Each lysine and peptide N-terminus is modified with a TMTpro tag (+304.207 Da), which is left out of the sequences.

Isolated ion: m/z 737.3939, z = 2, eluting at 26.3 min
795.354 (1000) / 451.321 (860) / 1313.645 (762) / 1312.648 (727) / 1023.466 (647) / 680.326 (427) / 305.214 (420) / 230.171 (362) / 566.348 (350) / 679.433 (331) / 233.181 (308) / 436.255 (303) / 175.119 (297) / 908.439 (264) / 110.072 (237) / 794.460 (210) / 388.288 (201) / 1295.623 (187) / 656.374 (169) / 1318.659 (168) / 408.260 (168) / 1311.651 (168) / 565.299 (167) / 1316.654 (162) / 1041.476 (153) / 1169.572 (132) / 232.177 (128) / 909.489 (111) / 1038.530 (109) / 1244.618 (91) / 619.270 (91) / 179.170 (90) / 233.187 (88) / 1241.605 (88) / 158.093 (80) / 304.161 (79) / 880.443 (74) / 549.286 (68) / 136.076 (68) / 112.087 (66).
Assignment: MEDDIDK (confidence 0.99)
Modified residues: only the fixed ones
Monoisotopic mass: 1472.7678 Da
Matched intensity: 52%
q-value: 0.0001
Taxon: Mus musculus
Order not fixed by the main ion series: none
Ions assigned:
305.214 → whole tag
408.260 → a1
436.255 → b1
451.321 → y1
565.299 → b2
566.348 → y2
679.433 → y3
680.326 → b3
794.460 → y4
795.354 → b4
880.443 → a5
908.439 → b5
909.489 → y5
1023.466 → b6
1038.530 → y6

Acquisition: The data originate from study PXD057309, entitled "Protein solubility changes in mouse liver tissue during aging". The sample was taken from Mus musculus. The study examines how protein solubility changes in mouse liver with age, profiling soluble and insoluble (insolubilome) protein fractions. Liver tissue fractions from mice of different ages were TMT 18-plex labelled, pooled and fractionated, so each run holds all conditions. Recorded for this sample: run type: fraction series; material: liver; fraction: 15. Peptides were produced with trypsin as the protease. Mass spectrometer Orbitrap Exploris 480, fragmentation HCD.